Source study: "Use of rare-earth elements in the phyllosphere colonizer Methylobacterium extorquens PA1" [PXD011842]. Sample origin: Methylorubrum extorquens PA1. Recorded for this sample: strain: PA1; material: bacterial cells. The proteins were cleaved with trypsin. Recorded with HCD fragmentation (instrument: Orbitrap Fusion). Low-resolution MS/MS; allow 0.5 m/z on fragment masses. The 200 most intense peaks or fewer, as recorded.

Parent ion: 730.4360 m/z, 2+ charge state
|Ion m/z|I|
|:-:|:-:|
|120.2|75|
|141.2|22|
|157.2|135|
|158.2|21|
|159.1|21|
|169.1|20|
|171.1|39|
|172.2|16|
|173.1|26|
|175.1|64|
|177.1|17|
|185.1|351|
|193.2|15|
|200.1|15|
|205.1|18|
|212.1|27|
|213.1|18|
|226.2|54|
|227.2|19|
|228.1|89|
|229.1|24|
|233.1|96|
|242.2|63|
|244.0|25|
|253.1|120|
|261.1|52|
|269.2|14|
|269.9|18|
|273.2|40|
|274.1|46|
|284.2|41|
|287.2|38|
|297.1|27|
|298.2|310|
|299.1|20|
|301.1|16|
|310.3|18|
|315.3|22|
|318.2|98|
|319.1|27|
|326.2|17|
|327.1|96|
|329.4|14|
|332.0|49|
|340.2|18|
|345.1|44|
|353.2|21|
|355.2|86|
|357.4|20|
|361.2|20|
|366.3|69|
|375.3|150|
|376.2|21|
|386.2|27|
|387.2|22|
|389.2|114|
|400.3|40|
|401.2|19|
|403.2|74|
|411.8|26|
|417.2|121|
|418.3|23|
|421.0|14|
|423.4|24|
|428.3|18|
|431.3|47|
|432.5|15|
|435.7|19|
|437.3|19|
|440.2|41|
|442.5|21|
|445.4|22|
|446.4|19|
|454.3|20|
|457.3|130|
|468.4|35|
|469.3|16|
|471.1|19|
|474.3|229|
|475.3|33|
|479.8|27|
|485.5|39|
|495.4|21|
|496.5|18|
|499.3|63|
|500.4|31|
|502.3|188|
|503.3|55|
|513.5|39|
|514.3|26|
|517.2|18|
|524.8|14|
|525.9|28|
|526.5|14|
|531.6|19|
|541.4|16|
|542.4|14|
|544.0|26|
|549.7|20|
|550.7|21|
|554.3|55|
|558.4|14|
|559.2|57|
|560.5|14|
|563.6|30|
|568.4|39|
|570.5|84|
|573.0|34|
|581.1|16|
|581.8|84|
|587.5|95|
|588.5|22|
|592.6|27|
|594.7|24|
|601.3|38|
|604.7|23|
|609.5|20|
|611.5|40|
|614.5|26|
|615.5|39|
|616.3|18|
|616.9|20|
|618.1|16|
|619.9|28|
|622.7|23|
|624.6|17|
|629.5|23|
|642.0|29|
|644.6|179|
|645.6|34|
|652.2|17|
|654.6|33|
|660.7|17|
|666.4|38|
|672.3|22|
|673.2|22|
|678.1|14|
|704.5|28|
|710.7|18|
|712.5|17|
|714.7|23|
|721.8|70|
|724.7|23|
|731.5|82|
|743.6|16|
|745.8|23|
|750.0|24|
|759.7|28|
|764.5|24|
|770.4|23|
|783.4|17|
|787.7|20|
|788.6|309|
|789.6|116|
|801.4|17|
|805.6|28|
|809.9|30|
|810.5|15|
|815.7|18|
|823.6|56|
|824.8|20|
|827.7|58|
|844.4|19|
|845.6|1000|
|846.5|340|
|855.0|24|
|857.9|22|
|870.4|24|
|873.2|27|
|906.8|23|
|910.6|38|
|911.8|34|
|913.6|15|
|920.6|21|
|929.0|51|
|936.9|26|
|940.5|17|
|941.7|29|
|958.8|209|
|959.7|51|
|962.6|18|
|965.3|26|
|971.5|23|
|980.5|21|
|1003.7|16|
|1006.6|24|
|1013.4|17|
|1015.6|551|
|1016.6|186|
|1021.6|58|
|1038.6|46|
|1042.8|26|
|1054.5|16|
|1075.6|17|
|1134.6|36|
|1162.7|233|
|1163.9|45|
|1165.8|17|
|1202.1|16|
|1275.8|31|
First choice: LALFGLGGSGLVTVR
P(correct): 99%
Mods: none | Elemental formula: C67H114N18O18 | Calculated monoisotopic mass: 1458.8558 Da | Mass error: +1.1 ppm | Species: Methylorubrum extorquens
Peak annotations:
ion	m/z
y1	175.1
y3	375.3
y4	474.3
y5	587.5
y8	788.6
y9	845.6
y10	958.8
y11	1015.6
y12	1162.7
y12^2	581.8
y13	1275.8
b2	185.1
b3	298.2
b4	445.4
b5	502.3
b6	615.5
y4-17	457.3
a4	417.2
a2 or y1-18	157.2
imm F	120.2
y3+i	376.2
y4+i	475.3
b5+i	503.3
y5+i	588.5
b6+i	616.3
y8+i	789.6
y9+i	846.5
y10+i	959.7
y11+i	1016.6
y12+i	1163.9